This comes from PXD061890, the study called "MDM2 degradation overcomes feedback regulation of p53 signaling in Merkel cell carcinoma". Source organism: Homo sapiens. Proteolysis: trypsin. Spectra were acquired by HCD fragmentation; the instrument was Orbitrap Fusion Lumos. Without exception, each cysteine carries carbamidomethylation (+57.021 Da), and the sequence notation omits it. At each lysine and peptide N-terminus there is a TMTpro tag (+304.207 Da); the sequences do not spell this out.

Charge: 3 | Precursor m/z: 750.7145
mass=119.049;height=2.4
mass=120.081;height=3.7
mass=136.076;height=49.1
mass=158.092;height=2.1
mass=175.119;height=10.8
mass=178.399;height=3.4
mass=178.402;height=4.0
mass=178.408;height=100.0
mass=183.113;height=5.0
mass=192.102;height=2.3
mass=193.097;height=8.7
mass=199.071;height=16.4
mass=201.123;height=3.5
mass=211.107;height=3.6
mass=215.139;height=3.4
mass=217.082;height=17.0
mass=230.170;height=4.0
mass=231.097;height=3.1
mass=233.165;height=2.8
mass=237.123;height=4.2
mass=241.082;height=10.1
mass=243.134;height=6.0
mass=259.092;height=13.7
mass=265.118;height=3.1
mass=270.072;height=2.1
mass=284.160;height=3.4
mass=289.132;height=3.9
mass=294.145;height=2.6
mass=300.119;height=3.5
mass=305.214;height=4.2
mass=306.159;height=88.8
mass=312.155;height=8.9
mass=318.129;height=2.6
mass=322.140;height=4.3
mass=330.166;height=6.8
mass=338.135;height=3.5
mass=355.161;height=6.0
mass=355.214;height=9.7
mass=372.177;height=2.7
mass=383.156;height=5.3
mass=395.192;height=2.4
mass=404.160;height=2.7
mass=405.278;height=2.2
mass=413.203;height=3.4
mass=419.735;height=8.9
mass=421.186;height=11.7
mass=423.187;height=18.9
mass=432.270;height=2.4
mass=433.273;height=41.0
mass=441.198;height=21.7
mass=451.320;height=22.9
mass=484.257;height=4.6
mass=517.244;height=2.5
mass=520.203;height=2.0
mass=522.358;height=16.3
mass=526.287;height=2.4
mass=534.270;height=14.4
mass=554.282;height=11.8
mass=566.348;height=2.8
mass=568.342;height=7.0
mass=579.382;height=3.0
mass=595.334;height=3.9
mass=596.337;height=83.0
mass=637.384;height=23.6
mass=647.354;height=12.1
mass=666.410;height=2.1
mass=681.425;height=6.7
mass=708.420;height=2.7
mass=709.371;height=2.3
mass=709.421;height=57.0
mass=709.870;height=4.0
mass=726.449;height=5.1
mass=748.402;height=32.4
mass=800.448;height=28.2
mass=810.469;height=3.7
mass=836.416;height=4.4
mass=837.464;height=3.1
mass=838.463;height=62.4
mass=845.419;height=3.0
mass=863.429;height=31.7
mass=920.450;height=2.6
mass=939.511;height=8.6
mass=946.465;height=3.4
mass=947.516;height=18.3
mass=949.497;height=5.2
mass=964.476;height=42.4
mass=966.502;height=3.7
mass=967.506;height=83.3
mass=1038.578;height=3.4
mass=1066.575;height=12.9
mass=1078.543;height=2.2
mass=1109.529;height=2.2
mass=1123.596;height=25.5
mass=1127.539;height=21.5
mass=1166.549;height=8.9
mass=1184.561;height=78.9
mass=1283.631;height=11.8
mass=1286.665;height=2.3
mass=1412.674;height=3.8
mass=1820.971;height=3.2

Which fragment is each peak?
y1	175.119
y2	306.159
y3	421.186
y4	534.270
y5	647.354
y6	748.402
y7	863.429
y8	964.476
y9	1127.539
y10	1184.561
y11	1283.631
y12	1412.674
b1	433.273
b2	596.337
b3	709.421
b4	838.463
b5	967.506
b6	1066.575
b7	1123.596
b8	1286.665
y1-NH3	158.092
y2-NH3	289.132
y3-NH3	404.160
y4-NH3	517.244
y7-H2O	845.419
y8-H2O	946.465
y9-H2O	1109.529
y10-H2O	1166.549
b5-H2O	949.497
a1	405.278
a2	568.342
a3	681.425
a4	810.469
a5	939.511
a6	1038.578
TD-H2O internal	199.071
TI internal	215.139
TD internal	217.082
EE-CO internal	231.097
YT-CO internal	237.123
EE-H2O internal	241.082
LE internal	243.134
EE internal	259.092
YT internal	265.118
TDT-H2O internal	300.119
DTI-H2O internal	312.155
TDT internal	318.129
GYT internal	322.140
DTI internal	330.166
LEE internal	372.177
imm(Y)	136.076
cleaved tag	305.214

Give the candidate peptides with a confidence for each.
QYLEEVGYTDTILDMR
Probability correct: 99%
Alternative assignments: n/a

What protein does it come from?
Striatin-4 (STRN4, Q9NRL3), residues 180 to 195.

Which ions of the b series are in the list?
b1, b2, b3, b4, b5, b6, b7 and b8.